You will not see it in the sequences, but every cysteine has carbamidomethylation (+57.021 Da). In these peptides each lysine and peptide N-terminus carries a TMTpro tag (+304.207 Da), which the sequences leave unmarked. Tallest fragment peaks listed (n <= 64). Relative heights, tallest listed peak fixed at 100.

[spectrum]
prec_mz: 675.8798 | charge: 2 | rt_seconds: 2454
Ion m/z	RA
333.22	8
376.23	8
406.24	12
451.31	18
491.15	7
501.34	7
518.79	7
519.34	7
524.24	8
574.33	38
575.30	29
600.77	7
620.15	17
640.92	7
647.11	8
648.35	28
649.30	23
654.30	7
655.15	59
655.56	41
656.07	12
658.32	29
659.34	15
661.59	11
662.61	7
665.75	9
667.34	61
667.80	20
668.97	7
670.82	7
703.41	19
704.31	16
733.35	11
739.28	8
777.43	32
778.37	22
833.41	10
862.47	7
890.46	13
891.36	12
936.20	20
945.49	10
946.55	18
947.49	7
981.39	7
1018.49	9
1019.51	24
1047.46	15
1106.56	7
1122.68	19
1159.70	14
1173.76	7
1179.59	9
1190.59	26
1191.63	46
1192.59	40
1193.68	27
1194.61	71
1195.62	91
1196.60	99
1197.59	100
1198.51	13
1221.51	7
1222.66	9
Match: TLEELQSAR
Est. probability: 0.99
Error: -1.8 ppm | Intensity explained: 19% | Backbone bonds with an ion: 6 of 8 | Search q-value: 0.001 | Protein match: Dynamin-binding protein (DNMBP, Q6XZF7) | Residues: 1146-1154 | Taxon: Homo sapiens | Neutral mass: 1349.745 Da | Stretches of unproven order: S7-R9
Fragment matches: 333.22 y3 | 406.24 b1 | 501.34 b2-H2O | 519.34 b2 | 574.33 y5 | 648.35 b3 | 667.34 precursor-H2O^2 | 703.41 y6 | 777.43 b4 | 862.47 a5 | 890.46 b5 | 945.49 y8 | 1018.49 b6 | 1159.70 b8-NH3

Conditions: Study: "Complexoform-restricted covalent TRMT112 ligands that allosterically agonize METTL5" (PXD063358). The sample comes from Homo sapiens. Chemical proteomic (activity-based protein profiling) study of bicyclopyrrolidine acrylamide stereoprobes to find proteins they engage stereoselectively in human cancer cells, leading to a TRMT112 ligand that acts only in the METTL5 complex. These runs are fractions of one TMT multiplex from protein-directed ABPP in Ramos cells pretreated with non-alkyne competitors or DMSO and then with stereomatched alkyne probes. Sample details: strain: Ramos; material: cells; extract: streptavidin enrichment of probe-labelled proteins (protein-directed ABPP); method: TMT multiplex, MS3, Orbitrap; multiplexed conditions: DMSO or competitors FWG-1A, FWG-1B, FWG-2A, FWG-2B (50 µM, 3 h) followed by alkyne probes FWG-3A, FWG-3B, FWG-4A, FWG-4B (10 µM, 1 h); fraction: 05. Cleaved with trypsin. Fragmentation used: CID. MS2 resolution: low (0.5 m/z tolerance).